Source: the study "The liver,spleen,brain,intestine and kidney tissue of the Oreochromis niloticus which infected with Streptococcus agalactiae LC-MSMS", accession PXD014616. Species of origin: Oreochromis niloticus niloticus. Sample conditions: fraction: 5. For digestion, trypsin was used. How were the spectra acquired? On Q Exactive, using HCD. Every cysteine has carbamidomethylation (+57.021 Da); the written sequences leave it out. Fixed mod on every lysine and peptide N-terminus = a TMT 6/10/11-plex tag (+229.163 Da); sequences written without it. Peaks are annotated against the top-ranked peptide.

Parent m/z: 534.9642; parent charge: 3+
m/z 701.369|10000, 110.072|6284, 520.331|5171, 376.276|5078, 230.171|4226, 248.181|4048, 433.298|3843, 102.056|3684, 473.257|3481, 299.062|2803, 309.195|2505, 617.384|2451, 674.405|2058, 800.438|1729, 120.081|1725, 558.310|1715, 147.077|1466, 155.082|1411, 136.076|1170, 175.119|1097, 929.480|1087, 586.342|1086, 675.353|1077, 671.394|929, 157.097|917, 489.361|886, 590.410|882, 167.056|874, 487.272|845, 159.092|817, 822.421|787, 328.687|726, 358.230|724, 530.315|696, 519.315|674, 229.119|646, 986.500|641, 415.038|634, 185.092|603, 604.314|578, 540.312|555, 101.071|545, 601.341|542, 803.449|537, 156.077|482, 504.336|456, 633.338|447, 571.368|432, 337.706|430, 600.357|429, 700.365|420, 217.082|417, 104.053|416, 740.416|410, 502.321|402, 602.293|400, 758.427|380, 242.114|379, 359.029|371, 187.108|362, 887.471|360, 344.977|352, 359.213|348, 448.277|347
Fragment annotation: {"376.28": "y1 +K", "433.30": "y2 +G", "520.33": "y3 +S", "617.38": "y4 +P", "309.20": "y4²⁺", "674.41": "y5 +G", "337.71": "y5²⁺", "803.45": "y6 +E", "358.23": "b2 +GA", "473.26": "b3 +D", "586.34": "b4 +I", "701.37": "b5 +D", "800.44": "b6 +V", "929.48": "b7 +E", "986.50": "b8 +G", "502.32": "y3-H2O", "600.36": "y4-NH3", "155.08": "internal-GP", "157.10": "internal-PS-CO", "185.09": "internal-PS", "229.12": "internal-DI", "242.11": "internal-GPS", "102.06": "Imm-E", "230.17": "tag ion"}
Match: GADIDVEGPSGK (confident, 99%)
Mods: only the fixed ones
Calculated mass: 1601.8666 Da
Precursor mass error: +2.6 ppm
Bonds covered: 10 of 11
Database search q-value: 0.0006
Protein match: AHNAK nucleoprotein (AHNAK, A0A669F3B5)
Taxon: Oreochromis niloticus